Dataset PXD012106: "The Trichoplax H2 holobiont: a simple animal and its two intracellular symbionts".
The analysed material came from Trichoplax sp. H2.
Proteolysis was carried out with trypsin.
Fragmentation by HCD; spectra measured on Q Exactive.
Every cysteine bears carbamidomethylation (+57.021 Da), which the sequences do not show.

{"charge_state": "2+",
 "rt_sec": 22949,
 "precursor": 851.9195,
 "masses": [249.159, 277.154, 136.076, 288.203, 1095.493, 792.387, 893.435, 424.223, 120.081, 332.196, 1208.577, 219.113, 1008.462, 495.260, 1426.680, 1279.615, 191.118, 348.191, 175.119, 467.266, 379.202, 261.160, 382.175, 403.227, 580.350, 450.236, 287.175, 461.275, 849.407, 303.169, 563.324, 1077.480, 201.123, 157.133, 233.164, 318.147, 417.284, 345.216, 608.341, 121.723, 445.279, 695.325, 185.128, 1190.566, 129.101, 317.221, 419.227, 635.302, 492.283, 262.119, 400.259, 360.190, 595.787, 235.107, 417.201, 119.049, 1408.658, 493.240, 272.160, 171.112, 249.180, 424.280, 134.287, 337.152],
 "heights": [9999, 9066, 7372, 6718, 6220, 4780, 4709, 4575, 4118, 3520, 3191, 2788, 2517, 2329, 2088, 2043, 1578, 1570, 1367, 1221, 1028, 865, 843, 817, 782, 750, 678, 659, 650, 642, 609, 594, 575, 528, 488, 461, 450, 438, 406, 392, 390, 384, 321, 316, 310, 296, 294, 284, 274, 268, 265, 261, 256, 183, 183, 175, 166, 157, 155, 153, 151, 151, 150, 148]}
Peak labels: imm F at 120.08, imm Y at 136.08, int AL-CO at 157.13, y1 at 175.12, int AL at 185.13, int FA-CO at 191.12, int LS at 201.12, int FA at 219.11, int LF-CO at 233.16, a2 at 249.16, int LF at 261.16, int ALS at 272.16, b2 at 277.15, y2 at 288.20, int LFA at 332.20, y3 at 403.23, int FALS at 419.23, b3 at 424.22, int LFAL at 445.28, a4 at 467.27, b4 at 495.26, a5 at 580.35, y10-H2O(2+) at 595.79, b5 at 608.34, y6 at 792.39, y7 at 893.44, y8 at 1008.46, y9-H2O at 1077.48, y9 at 1095.49, y10-H2O at 1190.57, y10 at 1208.58, y11 at 1279.62, y12 at 1426.68
Top candidate: YLFALSDTPYEDLR (very strong, 99%)
Mods: none
Error: -0.3 ppm
Share of listed intensity explained: 87%
Bonds covered: 10 of 13
Source protein: Uncharacterized protein (TRIADDRAFT_63110, B3RW74)
Residues: 20-33